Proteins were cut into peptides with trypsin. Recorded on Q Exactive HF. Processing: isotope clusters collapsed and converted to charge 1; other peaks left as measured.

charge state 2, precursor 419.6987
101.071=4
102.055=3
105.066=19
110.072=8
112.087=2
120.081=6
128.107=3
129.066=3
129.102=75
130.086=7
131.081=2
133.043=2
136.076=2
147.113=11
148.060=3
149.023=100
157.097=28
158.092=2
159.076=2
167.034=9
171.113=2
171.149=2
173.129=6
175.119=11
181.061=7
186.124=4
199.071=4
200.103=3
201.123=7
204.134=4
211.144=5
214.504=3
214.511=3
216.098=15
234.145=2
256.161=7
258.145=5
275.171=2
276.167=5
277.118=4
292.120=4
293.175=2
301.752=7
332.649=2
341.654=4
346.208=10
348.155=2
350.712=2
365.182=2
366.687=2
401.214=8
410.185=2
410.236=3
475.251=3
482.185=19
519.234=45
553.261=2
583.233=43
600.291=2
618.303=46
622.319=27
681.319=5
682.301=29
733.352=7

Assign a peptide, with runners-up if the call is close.
#1 GVVTC(cam)M(ox)R (90%)

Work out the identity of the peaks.
y1 +R = 175.12 | y3 +C(cam)M(ox) = 482.19 | y4 +T = 583.23 | y4^2 = 292.12 | y5 +V = 682.30 | y5^2 = 341.65 | b2 +GV = 157.10 | y1-17 = 158.09 | y4-64 = 519.23 | y5-64 = 618.30 | y5-18^2 = 332.65 | a2 = 129.10 | imm R-17 = 112.09 | imm C(cam) = 133.04

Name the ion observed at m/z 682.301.
m/z 682.301 is y5: the last 5 residues (VTCMR), charge 1+.